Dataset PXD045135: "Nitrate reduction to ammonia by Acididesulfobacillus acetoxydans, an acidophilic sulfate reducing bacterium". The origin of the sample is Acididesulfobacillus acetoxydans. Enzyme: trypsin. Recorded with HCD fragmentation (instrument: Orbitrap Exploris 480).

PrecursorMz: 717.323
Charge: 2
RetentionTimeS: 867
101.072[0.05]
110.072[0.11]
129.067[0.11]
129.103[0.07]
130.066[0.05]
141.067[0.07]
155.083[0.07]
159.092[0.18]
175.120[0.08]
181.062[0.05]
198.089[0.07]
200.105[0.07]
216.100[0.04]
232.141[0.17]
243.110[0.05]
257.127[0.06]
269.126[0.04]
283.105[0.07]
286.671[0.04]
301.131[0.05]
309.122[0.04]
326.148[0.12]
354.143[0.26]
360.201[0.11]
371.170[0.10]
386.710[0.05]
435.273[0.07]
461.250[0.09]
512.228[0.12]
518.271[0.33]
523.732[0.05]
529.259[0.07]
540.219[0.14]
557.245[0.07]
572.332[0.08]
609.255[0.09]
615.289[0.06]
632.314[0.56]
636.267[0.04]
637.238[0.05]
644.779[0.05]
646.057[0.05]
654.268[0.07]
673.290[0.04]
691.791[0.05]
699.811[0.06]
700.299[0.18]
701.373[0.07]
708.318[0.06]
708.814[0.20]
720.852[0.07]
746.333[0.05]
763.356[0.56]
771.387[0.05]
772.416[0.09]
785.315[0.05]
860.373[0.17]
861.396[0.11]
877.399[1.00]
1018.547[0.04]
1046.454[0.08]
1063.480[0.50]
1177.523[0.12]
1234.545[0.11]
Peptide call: AGAGNWNMNGTQGR
Conf.: very high, 99%
Theoretical neutral mass: 1432.6266 Da
Backbone bonds with an ion: 12 of 13
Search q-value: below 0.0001
From protein: CRISPR type III-associated RAMP protein Cmr6 (DEACI_0428, A0A8S0X0X0)
Peak identities: 101.072 [a2] | 129.067 [b2] | 159.092 [imm W] | 175.120 [y1] | 200.105 [b3] | 232.141 [y2] | 243.110 [internal AGN] | 257.127 [b4] | 301.131 [internal NW] | 354.143 [b5-NH3] | 360.201 [y3] | 371.170 [b5] | 461.250 [y4] | 518.271 [y5] | 523.732 [y9-NH3 2+] | 540.219 [b6-NH3] | 557.245 [b6] | 615.289 [y6-NH3] | 632.314 [y6] | 644.779 [y12-NH3 2+] | 654.268 [b7-NH3] | 673.290 [y13-NH3 2+] | 708.318 [precursor-H2O 2+] | 708.814 [precursor-NH3 2+] | 746.333 [y7-NH3] | 763.356 [y7] | 785.315 [b8-NH3] | 860.373 [y8-NH3] | 877.399 [y8] | 1046.454 [y9-NH3] | 1063.480 [y9] | 1177.523 [y10] | 1234.545 [y11]
Probably mixed in: AGSAPKDQAQDQETHGGATSSAAEHFLR, charge 4, m/z 717.59; its peaks: 216.100 [b3] | 435.273 [y3] | 572.332 [y4] | 701.373 [y5] | 772.416 [y6]